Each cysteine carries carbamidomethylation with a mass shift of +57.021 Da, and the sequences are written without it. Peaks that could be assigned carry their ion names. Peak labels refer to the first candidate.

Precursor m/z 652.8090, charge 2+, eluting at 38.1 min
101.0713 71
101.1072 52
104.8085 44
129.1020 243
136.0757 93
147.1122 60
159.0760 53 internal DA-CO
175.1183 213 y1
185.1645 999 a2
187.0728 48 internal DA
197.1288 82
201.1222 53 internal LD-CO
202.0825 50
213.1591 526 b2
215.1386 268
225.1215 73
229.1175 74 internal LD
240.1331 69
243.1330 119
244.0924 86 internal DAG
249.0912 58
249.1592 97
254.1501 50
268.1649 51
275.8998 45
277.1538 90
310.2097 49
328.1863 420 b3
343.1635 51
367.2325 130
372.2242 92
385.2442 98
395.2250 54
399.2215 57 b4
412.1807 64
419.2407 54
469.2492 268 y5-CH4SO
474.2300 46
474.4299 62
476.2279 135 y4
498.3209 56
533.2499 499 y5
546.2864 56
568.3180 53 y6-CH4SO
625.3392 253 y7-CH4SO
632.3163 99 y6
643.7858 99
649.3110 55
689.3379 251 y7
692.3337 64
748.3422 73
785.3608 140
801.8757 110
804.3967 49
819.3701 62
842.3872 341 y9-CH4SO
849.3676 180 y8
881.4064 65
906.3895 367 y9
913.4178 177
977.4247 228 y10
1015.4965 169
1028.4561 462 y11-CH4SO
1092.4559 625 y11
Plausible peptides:
- VLDAGCGVGGPM[Oxidation]R (prob. 99%)
PTMs: oxidation on M12; Calculated monoisotopic mass: 1303.6013 Da; Mass error: +1.7 ppm; Explained intensity: 64%; Bonds covered: 9 of 12; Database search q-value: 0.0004; Observed mass: 1303.603 Da; Residues the ladder does not order: V1-L2, G10-M12

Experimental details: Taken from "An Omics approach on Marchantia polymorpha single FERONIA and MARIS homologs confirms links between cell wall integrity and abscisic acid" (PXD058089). Sample origin: Marchantia polymorpha. The enzyme used for digestion was trypsin. Spectra were recorded on Q Exactive Plus using HCD fragmentation.